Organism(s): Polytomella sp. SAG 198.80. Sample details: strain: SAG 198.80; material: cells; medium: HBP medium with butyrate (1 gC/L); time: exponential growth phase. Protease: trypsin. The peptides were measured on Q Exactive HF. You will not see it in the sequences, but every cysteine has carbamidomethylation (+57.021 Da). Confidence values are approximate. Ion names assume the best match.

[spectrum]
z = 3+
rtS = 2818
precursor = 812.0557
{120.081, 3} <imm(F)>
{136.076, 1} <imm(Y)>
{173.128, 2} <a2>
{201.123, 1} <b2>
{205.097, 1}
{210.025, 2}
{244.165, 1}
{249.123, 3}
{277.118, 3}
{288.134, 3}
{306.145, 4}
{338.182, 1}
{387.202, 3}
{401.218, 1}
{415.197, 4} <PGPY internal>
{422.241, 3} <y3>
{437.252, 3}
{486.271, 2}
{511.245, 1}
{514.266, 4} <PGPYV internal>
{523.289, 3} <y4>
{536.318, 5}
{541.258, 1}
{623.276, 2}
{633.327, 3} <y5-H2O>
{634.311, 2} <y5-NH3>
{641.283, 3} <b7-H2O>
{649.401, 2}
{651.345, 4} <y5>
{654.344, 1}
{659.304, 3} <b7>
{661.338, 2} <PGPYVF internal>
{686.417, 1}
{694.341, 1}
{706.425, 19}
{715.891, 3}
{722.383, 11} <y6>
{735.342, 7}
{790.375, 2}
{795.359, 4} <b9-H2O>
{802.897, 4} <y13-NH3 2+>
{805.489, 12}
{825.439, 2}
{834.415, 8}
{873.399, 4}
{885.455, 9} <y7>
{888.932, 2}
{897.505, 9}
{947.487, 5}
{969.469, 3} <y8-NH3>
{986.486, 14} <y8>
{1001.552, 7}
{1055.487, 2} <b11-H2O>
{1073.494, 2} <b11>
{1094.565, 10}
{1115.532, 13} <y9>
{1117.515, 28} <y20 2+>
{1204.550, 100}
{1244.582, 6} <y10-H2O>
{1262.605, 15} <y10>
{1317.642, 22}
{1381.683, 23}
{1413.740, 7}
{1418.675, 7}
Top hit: TVNADGTPGPYVFETYAQTFQK (confident)
Chemical formula: C111H160N26O36
Precursor error: -1.5 ppm
Explained intensity: 34%
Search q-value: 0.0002
Neutral mass: 2433.145 Da